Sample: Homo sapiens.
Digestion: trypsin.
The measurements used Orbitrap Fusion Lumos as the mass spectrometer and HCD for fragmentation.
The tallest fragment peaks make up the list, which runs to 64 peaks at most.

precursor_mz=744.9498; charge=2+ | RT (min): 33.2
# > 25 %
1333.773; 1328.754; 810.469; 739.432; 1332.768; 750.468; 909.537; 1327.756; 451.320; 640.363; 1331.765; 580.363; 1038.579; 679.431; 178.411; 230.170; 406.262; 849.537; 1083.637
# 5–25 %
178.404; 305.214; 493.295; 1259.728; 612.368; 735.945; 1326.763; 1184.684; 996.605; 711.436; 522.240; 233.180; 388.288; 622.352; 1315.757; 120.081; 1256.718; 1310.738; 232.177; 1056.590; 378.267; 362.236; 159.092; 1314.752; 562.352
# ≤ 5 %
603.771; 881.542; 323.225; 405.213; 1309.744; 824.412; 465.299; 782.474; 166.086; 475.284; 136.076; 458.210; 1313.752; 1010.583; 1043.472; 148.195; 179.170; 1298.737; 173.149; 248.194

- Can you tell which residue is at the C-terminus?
  Lysine, K.

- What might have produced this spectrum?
  [TMTpro]-TSFVAVEK[TMTpro] [confident]

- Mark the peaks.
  [(120.081, "immonium F"), (305.214, "tag ion"), (378.267, "a1"), (405.213, "int SFVA"), (406.262, "b1"), (451.320, "y1"), (465.299, "a2"), (475.284, "b2-H2O"), (493.295, "b2"), (562.352, "y2-H2O"), (580.363, "y2"), (612.368, "a3"), (622.352, "b3-H2O"), (640.363, "b3"), (679.431, "y3"), (711.436, "a4"), (735.945, "p-H2O²⁺"), (739.432, "b4"), (750.468, "y4"), (782.474, "a5"), (810.469, "b5"), (849.537, "y5"), (881.542, "a6"), (909.537, "b6"), (996.605, "y6"), (1010.583, "a7"), (1038.579, "b7"), (1083.637, "y7")]

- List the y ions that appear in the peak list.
  y1, y2, y3, y4, y5, y6 and y7.

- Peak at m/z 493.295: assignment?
  Peak m/z 493.295 -> b2: the first 2 residues (TS), charge 1+.

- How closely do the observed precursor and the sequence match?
  Computed m/z 744.9495, giving +0.4 ppm error.